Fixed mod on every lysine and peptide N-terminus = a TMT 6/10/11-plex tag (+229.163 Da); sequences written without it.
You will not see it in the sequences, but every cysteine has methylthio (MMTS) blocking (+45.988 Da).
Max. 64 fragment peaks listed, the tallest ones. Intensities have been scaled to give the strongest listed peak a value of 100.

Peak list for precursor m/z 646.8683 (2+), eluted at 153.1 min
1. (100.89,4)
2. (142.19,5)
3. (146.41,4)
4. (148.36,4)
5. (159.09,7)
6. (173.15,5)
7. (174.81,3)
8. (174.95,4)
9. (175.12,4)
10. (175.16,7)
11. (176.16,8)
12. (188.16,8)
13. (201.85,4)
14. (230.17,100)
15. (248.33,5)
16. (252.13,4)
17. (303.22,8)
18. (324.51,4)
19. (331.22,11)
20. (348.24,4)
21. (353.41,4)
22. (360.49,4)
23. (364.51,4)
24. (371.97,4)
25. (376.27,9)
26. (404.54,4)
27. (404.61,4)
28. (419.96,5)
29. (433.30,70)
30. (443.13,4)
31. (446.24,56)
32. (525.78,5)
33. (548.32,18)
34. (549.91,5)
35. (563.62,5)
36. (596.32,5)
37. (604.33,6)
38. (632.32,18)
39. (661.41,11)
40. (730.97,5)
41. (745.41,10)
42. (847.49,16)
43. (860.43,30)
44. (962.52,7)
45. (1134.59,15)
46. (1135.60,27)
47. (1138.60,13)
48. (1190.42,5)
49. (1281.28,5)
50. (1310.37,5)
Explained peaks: y1 (376.27), y2 (433.30), y3 (548.32), y4 (661.41), y5 (847.49), y6 (962.52), b1 (331.22), b2 (446.24), b3 (632.32), b4 (745.41), b5 (860.43), a1 (303.22), a3 (604.33), imm W (159.09), whole tag (230.17)
Best hit: TDWLDGK (0.99)
Mods: only the fixed ones
Chemical formula: C53[13C]8H95N11[15N]2O17
Calculated mass: 1291.7178 Da
Explained intensity: 65%
Cleavages seen: 6 of 6
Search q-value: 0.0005
Measured neutral mass: 1291.722 Da

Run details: In terms of species, the sample is from Oryctolagus cuniculus. The sample: strain: New Zealand White; material: left ventricular myocardium; tmt channels: daunorubicin-treated and saline control, 3 animals each. Proteins were subjected to digestion with trypsin. The instrument in this experiment was Q Exactive; ions were fragmented by HCD.